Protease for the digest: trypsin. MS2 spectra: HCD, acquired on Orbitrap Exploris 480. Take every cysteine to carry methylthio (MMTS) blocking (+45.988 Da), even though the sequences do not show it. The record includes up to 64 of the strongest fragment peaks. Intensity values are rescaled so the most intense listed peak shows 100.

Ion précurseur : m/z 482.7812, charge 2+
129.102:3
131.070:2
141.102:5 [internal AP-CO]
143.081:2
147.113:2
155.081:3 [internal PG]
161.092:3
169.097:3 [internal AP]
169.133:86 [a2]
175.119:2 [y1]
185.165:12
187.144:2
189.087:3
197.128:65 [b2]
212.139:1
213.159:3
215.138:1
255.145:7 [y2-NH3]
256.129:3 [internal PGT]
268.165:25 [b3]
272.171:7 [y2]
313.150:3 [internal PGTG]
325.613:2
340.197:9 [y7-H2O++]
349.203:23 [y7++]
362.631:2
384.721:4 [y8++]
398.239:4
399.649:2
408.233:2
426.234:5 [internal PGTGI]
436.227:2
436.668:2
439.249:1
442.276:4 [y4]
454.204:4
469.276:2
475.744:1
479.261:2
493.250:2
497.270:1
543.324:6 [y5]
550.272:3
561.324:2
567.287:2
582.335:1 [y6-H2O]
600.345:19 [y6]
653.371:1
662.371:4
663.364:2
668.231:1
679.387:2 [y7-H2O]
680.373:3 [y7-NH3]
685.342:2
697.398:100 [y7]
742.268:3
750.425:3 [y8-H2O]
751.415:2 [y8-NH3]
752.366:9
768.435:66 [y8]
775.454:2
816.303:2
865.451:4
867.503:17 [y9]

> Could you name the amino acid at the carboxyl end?
R, arginine.

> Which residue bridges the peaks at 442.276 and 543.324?
The difference is 101.048, which corresponds to threonine (T), residue mass 101.048.

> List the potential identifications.
PVAPGTGIPR (confident)

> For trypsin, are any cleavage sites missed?
There are none.

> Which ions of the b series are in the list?
b2 and b3.

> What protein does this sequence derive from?
Ig-like domain-containing protein (MARPO_0023s0068, A0A2R6XCJ3), residues 766 to 775.

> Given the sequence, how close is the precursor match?
The mass error is -2.4 ppm, as the calculated m/z is 482.7824.